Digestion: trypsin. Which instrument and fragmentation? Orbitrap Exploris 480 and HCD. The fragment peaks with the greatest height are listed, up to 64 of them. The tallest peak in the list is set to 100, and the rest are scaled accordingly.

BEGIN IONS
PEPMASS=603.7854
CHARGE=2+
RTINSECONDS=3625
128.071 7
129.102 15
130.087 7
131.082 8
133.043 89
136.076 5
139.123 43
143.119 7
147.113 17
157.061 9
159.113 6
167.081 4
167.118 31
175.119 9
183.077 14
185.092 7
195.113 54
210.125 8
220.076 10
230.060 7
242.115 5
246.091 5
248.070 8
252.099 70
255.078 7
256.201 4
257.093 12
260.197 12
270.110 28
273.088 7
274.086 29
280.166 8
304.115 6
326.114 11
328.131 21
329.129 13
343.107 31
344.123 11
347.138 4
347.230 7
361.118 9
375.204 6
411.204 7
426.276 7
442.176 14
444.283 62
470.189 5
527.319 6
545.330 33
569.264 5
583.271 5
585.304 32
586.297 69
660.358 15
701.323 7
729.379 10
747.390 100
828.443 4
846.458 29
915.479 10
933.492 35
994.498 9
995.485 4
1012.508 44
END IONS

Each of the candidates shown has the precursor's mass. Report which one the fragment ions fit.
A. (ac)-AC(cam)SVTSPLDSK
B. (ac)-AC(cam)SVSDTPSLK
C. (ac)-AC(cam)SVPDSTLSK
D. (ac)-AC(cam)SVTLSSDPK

The answer is B. Matched fragment ions of the b and y series: 6 for A, 11 for B, 7 for C and 6 for D.

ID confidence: 99%
Fragment ions: 129.102 [y1-H2O], 130.087 [y1-NH3], 133.043 [Imm-C(cam)], 147.113 [y1], 246.091 [a2], 260.197 [y2], 274.086 [b2], 304.115 [internal SDT], 329.129 [internal C(cam)SV-H2O], 343.107 [b3-H2O], 347.138 [internal C(cam)SV], 347.230 [y3], 361.118 [b3], 426.276 [y4-H2O], 442.176 [b4-H2O], 444.283 [y4], 527.319 [y5-H2O], 545.330 [y5], 660.358 [y6], 729.379 [y7-H2O], 747.390 [y7], 828.443 [y8-H2O], 846.458 [y8], 915.479 [y9-H2O], 933.492 [y9]